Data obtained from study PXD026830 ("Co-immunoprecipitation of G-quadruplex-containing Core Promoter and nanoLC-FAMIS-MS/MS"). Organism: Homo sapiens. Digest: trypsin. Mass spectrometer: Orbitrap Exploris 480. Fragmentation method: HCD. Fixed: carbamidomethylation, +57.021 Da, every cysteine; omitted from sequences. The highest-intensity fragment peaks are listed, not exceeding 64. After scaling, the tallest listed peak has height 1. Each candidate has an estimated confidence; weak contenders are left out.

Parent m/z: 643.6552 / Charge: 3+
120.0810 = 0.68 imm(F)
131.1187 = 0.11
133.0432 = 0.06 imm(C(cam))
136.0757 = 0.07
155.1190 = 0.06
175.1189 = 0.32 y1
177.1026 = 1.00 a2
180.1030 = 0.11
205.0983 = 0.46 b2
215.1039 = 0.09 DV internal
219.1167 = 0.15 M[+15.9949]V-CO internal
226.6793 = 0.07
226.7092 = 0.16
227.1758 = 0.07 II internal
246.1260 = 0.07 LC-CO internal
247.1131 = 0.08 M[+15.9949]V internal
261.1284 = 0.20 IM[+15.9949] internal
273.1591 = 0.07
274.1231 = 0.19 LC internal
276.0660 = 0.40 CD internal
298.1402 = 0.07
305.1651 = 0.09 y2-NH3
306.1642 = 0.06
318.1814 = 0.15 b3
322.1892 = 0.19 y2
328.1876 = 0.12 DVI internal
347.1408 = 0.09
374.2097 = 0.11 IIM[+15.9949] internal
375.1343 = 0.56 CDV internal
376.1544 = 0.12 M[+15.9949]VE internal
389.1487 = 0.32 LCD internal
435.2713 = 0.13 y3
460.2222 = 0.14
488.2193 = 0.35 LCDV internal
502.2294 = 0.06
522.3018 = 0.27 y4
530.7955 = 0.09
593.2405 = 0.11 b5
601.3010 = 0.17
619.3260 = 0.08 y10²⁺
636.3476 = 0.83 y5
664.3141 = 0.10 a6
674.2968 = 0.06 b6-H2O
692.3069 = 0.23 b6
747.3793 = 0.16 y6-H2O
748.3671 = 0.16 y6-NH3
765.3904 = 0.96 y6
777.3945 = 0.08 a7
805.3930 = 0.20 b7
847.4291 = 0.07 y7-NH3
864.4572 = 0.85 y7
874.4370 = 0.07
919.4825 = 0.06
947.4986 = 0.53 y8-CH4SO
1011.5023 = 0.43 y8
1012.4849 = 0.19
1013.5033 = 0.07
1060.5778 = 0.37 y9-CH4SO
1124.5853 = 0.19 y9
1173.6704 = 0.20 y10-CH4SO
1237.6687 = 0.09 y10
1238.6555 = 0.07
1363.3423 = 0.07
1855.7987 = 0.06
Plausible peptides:
1. GFLCDVIIM[+15.9949]VENSIFR (90%)
Mods: oxidation on M9; Molecular formula: C86H137N21O25S2; Monoisotopic mass: 1927.9536 Da; Precursor error: -5.1 ppm; Bond coverage: 13 of 15; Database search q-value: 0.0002; Protein: Hypermethylated in cancer 2 protein (HIC2, Q96JB3); Order not shown by the fragments: G1-F2, C4-D5